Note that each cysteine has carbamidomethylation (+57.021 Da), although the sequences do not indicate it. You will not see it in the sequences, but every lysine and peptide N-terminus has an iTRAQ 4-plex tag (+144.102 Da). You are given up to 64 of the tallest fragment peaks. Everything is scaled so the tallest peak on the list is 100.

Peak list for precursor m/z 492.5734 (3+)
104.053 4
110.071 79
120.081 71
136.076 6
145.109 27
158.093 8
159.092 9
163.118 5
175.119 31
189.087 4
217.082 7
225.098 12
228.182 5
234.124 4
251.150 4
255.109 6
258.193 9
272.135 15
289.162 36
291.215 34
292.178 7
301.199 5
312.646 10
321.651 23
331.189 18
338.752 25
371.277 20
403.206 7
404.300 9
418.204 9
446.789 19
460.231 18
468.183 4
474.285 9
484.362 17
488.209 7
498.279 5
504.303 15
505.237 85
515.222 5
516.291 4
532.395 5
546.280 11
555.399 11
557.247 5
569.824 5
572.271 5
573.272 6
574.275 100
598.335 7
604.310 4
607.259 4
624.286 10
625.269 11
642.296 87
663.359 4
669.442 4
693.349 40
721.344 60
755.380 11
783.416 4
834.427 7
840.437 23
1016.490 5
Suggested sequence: WENFIHSENR (very high, 99%)
Elemental formula: C63[13C]3H94N19[15N]O19 | Calculated monoisotopic mass: 1474.7075 Da | Intensity explained: 74% | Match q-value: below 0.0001
Ion assignments: H immonium 110.071, F immonium 120.081, cleaved tag 145.109, y1-17 158.093, W immonium 159.092, y1 175.119, SE-28 internal 189.087, SE internal 217.082, HS internal 225.098, IH internal 251.150, y2-17 272.135, y2 289.162, y5-18^2 312.646, y5^2 321.651, b1 331.189, y3 418.204, b2 460.231, HSEN internal 468.183, y4-17 488.209, y4 505.237, a3 546.280, b3-17 557.247, y9^2 573.272, b3 574.275, y5-18 624.286, y5-17 625.269, y5 642.296, a4 693.349, b4 721.344, y6 755.380, b5 834.427, y8 1016.490

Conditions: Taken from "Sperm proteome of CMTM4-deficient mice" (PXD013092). Organism of origin: Mus musculus. Experimental condition: material: sperm; itraq mix: Cmtm4 knockout and wild type. Peptides were produced with trypsin as the protease. Measured on Q Exactive.